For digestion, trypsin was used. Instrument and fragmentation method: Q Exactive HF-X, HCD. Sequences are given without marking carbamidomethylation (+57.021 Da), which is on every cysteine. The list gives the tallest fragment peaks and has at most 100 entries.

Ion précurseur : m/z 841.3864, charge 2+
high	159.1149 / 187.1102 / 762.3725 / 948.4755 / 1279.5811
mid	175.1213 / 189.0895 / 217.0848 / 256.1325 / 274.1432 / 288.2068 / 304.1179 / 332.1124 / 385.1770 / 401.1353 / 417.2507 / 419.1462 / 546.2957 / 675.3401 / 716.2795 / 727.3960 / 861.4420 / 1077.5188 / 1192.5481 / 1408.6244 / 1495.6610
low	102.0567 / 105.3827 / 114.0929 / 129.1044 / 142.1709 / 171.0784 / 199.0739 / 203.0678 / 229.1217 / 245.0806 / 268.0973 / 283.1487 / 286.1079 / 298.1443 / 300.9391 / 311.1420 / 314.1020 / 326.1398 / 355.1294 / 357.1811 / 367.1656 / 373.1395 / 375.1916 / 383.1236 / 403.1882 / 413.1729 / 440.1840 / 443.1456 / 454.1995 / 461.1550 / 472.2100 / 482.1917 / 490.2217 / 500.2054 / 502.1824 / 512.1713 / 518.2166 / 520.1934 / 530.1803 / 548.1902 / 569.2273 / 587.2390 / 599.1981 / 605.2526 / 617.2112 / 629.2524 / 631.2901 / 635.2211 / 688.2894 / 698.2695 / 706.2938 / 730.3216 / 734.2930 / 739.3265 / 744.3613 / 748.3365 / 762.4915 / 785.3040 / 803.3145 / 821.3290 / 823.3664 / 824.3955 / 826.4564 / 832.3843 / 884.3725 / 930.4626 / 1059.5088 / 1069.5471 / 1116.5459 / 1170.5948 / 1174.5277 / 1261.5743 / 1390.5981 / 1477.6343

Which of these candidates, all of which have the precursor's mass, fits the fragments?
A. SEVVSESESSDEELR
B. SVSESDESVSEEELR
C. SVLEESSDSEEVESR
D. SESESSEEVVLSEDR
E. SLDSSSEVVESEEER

Pick B, SVSESDESVSEEELR.

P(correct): 0.99
Marked peaks: 102.06 [immonium E] | 159.11 [a2] | 175.12 [y1] | 187.11 [b2] | 189.09 [internal SE-CO] | 199.07 [internal SE-H2O] | 203.07 [internal SD] | 217.08 [internal SE] | 245.08 [internal DE] | 256.13 [b3-H2O] | 274.14 [b3] | 286.11 [internal SES-H2O] | 288.21 [y2] | 304.12 [internal SES] | 314.10 [internal ESD-H2O] | 332.11 [internal ESD] | 375.19 [a4] | 385.18 [b4-H2O] | 403.19 [b4] | 417.25 [y3] | 419.15 [internal SESD] | 461.16 [internal ESDE] | 472.21 [b5-H2O] | 490.22 [b5] | 546.30 [y4] | 587.24 [b6-H2O] | 605.25 [b6] | 631.29 [y11-H2O++] | 675.34 [y5] | 706.29 [a7] | 716.28 [b7-H2O] | 734.29 [b7] | 739.33 [y13-H2O++] | 744.36 [y6-H2O] | 748.34 [y13++] | 762.37 [y6] | 803.31 [b8-H2O] | 821.33 [b8] | 832.38 [p-H2O++] | 861.44 [y7] | 930.46 [y8-H2O] | 948.48 [y8] | 1059.51 [y9-H2O] | 1077.52 [y9] | 1174.53 [y10-H2O] | 1192.55 [y10] | 1261.57 [y11-H2O] | 1279.58 [y11] | 1408.62 [y12] | 1495.66 [y13]